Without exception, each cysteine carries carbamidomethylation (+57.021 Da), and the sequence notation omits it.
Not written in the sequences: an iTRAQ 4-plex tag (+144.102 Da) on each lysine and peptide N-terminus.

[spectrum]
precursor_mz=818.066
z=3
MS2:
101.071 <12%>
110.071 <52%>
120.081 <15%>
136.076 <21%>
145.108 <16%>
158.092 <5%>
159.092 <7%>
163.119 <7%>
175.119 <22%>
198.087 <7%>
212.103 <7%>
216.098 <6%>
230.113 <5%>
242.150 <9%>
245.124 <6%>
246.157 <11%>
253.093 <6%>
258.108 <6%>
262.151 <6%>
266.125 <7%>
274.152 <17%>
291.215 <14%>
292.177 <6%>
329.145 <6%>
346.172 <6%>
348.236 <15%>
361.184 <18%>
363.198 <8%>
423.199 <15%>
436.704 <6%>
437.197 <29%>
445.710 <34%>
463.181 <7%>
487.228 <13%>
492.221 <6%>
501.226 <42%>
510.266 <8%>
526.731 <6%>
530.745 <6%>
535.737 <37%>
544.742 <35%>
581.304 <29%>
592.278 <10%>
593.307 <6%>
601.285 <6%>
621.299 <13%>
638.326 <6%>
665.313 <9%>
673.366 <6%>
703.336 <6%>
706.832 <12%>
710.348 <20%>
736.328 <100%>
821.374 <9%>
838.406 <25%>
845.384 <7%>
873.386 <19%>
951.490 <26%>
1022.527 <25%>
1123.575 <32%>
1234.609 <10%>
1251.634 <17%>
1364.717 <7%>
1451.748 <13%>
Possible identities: {"ESPYDHQSLQTALQEAFTSR": 0.99}
Modified residues: only the fixed ones | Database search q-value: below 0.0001 | Protein's organism: Mus musculus | Measured neutral mass: 2451.176 Da
What each peak is: 101.071: imm. Q, 110.071: imm. H, 120.081: imm. F, 136.076: imm. Y, 145.108: intact tag, 158.092: y1-NH3, 175.119: y1, 198.087: int(QS-H2O), 212.103: int(QT-H2O), 216.098: int(QS), 230.113: int(QT), 242.150: int(LQ), 245.124: y2-NH3, 246.157: a1, 253.093: int(DH), 258.108: int(QE), 262.151: y2, 266.125: int(HQ), 274.152: b1, 329.145: int(QEA), 346.172: y3-NH3, 361.184: b2, 363.198: y3, 437.197: b6++, 463.181: int(SPYD), 492.221: b7-H2O++, 501.226: b7++, 510.266: y4, 535.737: b8-H2O++, 544.742: b8++, 581.304: y5, 592.278: b9-H2O++, 593.307: a4, 601.285: b9++, 621.299: b4, 665.313: b10++, 706.832: b11-H2O++, 710.348: y6, 736.328: b5, 821.374: y7-NH3, 838.406: y7, 873.386: b6, 951.490: y8, 1022.527: y9, 1123.575: y10, 1234.609: y11-NH3, 1251.634: y11, 1364.717: y12, 1451.748: y13

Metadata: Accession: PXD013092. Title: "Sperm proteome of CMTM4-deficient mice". Derived from Mus musculus. Experimental condition: material: sperm; itraq mix: Cmtm4 knockout and wild type. The protease here was trypsin. Spectra from Q Exactive.